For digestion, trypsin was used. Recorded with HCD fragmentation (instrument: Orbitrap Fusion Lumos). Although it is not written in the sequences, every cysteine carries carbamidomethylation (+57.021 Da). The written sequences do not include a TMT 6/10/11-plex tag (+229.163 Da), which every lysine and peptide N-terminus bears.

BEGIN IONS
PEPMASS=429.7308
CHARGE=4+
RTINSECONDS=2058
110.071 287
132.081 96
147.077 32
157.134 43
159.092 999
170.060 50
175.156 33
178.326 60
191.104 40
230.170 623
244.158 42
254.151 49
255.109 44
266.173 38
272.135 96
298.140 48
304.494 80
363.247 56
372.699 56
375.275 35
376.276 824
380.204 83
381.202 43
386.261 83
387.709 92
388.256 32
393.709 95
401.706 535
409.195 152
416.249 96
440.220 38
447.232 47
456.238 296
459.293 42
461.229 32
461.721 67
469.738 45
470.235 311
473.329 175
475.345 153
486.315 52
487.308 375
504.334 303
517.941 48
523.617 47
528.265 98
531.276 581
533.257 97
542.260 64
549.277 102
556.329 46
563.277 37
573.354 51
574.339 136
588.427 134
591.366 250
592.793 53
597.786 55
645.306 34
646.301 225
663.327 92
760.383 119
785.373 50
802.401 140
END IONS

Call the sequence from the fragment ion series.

A precursor at m/z 429.7308 with charge 4+ means a neutral mass of 1714.894 Da.

With water plus a proton (19.018) as the starting point, the y ladder from the C-terminus reads:
y1 376.276: +357.258 = K(+229.16)
y2 504.334: +128.058 = Q
y3 591.366: +87.032 = S
The last y ion falls 1124.54 short of MH+, which corresponds to an unread stretch

b-ion series, N-terminus onward, starting at 1.007 (a proton):
b1 416.249: +415.242 = W with the terminal +229.16
b2 531.276: +115.027 = D
b3 646.301: +115.025 = D
b4 802.401: +156.100 = R

b 802.401 plus y 591.366 differs from the neutral mass plus two protons by 323.14 = a gap, perhaps H + W

Result: WDDR(323.14 Da)SQK, incomplete where a mass is shown.

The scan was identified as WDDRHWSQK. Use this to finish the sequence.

323.14 Da is HW, whose residues add up to 323.138.
Whole peptide: calculated 1714.895 Da, measured 1714.894.

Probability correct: 99%
Fragment assignments: 110.071 [immonium H], 159.092 [immonium W], 230.170 [cleaved tag], 244.158 [y2-NH3²⁺], 272.135 [int DR], 376.276 [y1], 388.256 [a1], 401.706 [b4²⁺], 409.195 [int DRH], 416.249 [b1], 461.229 [b5-H2O²⁺], 461.721 [b5-NH3²⁺], 470.235 [b5²⁺], 487.308 [y2-NH3], 504.334 [y2], 531.276 [b2], 563.277 [b6²⁺], 573.354 [y3-H2O], 574.339 [y3-NH3], 591.366 [y3], 597.786 [b7-H2O²⁺], 646.301 [b3], 785.373 [b4-NH3], 802.401 [b4]